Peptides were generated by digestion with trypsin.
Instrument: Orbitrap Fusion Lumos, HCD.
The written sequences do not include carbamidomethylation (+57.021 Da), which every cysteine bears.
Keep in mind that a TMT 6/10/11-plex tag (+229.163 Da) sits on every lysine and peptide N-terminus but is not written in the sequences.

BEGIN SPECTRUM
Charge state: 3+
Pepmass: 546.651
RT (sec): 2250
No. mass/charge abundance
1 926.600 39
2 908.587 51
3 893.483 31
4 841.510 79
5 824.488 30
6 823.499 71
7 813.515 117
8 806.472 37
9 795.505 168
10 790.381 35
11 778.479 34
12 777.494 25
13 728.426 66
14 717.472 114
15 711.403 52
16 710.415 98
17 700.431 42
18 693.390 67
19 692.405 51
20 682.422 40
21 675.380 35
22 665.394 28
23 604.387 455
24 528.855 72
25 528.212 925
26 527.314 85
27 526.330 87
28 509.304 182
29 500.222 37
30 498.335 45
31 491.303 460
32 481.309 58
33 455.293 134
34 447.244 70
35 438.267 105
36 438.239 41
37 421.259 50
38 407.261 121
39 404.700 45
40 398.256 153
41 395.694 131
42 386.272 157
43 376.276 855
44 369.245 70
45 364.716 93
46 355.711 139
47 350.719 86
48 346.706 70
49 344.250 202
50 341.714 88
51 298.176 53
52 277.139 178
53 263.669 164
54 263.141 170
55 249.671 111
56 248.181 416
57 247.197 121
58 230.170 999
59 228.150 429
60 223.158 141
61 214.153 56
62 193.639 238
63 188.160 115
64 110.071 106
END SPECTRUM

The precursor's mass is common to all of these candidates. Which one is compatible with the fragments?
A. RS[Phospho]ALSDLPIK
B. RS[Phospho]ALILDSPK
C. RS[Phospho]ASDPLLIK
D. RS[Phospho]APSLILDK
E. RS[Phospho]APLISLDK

Candidate D.

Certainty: 0.99
Ion assignments:
193.639: b1 2+
228.150: b2-H3PO4 2+
230.170: cleaved tag
263.669: b3-H3PO4 2+
277.139: b2 2+
298.176: internal-PSL
355.711: b5-H3PO4 2+
376.276: y1
386.272: b1
395.694: b5-H2O 2+
404.700: b5 2+
455.293: b2-H3PO4
491.303: y2
526.330: b3-H3PO4
604.387: y3
710.415: b5-H3PO4
717.472: y4
790.381: b5-H2O
823.499: b6-H3PO4